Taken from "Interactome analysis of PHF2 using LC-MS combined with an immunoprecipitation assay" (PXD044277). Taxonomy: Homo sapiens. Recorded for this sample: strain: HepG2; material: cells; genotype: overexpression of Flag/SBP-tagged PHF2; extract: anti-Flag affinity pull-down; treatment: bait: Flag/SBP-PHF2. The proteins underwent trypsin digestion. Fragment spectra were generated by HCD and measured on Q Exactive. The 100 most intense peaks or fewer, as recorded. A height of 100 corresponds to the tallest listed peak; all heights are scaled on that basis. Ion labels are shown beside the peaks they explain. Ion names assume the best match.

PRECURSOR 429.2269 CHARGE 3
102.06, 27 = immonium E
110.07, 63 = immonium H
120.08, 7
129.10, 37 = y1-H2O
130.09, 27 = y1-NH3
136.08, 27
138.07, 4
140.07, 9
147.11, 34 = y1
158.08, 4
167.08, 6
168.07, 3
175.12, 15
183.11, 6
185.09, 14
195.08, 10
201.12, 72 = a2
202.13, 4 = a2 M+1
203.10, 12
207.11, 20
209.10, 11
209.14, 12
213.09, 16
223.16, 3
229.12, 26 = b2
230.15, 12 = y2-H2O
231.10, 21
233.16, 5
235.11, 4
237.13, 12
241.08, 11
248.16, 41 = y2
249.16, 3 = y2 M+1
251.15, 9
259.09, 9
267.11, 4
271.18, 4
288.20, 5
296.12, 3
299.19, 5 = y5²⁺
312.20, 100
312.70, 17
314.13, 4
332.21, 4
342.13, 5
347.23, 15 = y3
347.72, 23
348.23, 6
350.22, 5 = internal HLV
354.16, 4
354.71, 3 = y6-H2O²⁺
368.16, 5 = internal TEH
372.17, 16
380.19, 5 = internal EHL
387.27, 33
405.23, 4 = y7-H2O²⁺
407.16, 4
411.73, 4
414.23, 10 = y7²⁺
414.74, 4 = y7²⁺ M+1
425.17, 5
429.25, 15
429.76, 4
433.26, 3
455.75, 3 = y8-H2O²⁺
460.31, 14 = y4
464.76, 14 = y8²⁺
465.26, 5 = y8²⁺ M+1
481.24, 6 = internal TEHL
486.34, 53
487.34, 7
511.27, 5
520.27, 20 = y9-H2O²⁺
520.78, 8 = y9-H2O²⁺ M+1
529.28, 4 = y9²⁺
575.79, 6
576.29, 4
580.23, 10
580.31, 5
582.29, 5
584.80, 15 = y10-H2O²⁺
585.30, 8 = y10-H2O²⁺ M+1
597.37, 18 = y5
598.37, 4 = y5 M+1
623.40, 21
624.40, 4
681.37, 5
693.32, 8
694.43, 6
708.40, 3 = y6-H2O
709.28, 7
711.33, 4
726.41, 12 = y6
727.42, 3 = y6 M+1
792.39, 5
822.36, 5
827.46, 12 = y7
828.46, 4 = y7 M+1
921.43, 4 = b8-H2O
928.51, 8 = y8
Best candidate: VEETTEHLVTK (prob. 0.99)
Mods: none | Elemental formula: C55H92N14O21 | Mass error: +2.1 ppm | Explained intensity: 46% | Bond coverage: 9 of 10 | Source protein: Kinesin-like protein KIF11 (KIF11, P52732) | Protein positions: 1035-1045 | Protein's organism: Homo sapiens | Measured neutral mass: 1284.659 Da | Residues the ladder does not order: V1-E2